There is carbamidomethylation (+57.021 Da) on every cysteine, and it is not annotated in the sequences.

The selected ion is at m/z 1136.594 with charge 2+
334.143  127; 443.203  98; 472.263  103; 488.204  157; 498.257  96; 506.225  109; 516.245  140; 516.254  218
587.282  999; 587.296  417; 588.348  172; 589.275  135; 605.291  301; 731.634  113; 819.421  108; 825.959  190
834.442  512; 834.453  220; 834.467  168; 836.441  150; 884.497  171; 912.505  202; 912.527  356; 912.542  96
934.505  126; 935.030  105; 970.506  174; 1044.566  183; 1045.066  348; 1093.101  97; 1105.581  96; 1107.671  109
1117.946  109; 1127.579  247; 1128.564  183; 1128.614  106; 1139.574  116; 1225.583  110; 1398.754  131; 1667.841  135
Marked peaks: 334.143 b3, 506.225 b5, 587.282 b6-H2O, 588.348 y6, 605.291 b6, 834.442 y16++, 912.527 y9, 934.505 y18++, 1127.579 prec-H2O++, 1398.754 y13
Sequence: ADFATVPATTFTHPNIGSVGLR (probable)
PTMs: none; Theoretical neutral mass: 2271.1648 Da; Intensity explained: 40%; Bonds covered: 7 of 21; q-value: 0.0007; Protein match: Dihydrolipoyl dehydrogenase (NEF87_001197, A0ABY6HN38); Protein positions: 372-393; Observed mass: 2271.173 Da; Stretches of unproven order: A1-F3, P7-T9, T10-H13, P14-I16, G17-R22

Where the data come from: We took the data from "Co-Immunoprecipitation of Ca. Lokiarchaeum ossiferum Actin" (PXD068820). This sample is of Candidatus Lokiarchaeum ossiferum origin. The sample: material: formaldehyde-crosslinked cell lysate; treatment: anti-Lokiactin antibody pull-down; extract: immunoprecipitation, on-bead digest. Digested with trypsin. The mass spectrometer was timsTOF HT.